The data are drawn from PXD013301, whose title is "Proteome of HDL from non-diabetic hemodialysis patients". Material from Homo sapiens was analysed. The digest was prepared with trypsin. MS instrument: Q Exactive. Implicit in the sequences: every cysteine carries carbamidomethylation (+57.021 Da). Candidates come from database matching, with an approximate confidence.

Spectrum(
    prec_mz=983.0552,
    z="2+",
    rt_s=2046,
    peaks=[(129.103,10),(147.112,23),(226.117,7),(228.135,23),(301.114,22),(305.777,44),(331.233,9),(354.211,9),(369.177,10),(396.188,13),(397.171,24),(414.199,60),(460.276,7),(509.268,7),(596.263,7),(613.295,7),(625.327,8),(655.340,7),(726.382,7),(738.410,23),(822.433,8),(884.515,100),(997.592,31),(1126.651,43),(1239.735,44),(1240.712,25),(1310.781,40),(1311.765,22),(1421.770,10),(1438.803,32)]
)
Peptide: LNGEIQALELPQKAEALK
Confidence: 99%
Formula: C87H149N23O28
Monoisotopic mass: 1964.0942 Da
Precursor mass error: +0.8 ppm
Bonds covered: 11 of 17
Protein match: Apolipoprotein B-100 (APOB, P04114)
Taxon: Homo sapiens
Neutral mass: 1964.096 Da
Fragment matches:
147.11,y1
331.23,y3
460.28,y4
884.52,y8
997.59,y9
1126.65,y10
1239.74,y11
1310.78,y12
1438.80,y13
228.14,b2
414.20,b4
655.34,b6
726.38,b7
129.10,y1-H2O
396.19,b4-H2O
397.17,b4-NH3
509.27,b5-H2O
822.43,b8-NH3
226.12,int. PQ
301.11,int. NGE
354.21,int. PQK
625.33,int. PQKAEA